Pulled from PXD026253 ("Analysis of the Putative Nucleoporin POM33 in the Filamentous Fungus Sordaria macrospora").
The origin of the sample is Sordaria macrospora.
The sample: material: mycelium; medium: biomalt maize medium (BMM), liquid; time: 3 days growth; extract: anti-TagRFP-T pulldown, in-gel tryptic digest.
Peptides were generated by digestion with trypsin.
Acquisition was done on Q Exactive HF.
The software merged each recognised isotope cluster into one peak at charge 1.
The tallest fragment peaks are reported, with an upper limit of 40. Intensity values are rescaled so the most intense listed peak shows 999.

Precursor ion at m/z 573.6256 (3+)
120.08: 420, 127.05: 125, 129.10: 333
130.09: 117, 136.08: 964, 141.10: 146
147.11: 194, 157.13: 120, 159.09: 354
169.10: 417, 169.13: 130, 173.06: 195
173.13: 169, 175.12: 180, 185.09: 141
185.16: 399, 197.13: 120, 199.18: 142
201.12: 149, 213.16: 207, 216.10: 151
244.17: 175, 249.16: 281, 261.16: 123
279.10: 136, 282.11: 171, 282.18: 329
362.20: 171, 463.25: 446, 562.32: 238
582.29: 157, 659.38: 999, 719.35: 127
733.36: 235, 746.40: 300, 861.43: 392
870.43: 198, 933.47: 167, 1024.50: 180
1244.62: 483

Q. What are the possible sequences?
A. {"GDQPAILYDSPVTNTK": 0.99}

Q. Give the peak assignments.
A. y6 = 659.38 | immonium Y = 136.08 | y4 = 463.25 | internal PA = 169.10 | y8 = 861.43 | y1-H2O = 129.10 | internal PAI = 282.18 | y7 = 746.40 | y5 = 562.32 | b2 = 173.06 | y1 = 147.11 | y9 = 1024.50 | y3 = 362.20 | internal VT-CO = 173.13 | b6 = 582.29 | internal TN = 216.10 | internal VT = 201.12 | internal PA-CO = 141.10 | internal SP = 185.09 | internal YD = 279.10 | internal PV-CO = 169.13 | internal PV = 197.13 | y1-NH3 = 130.09

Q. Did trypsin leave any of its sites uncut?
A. Missed cleavages: none.

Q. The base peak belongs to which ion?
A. m/z 659.38 is y6: the last 6 residues (PVTNTK), charge 1+.

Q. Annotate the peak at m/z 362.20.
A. For m/z 362.20, the assignment is y3: the last 3 residues (NTK), charge 1+.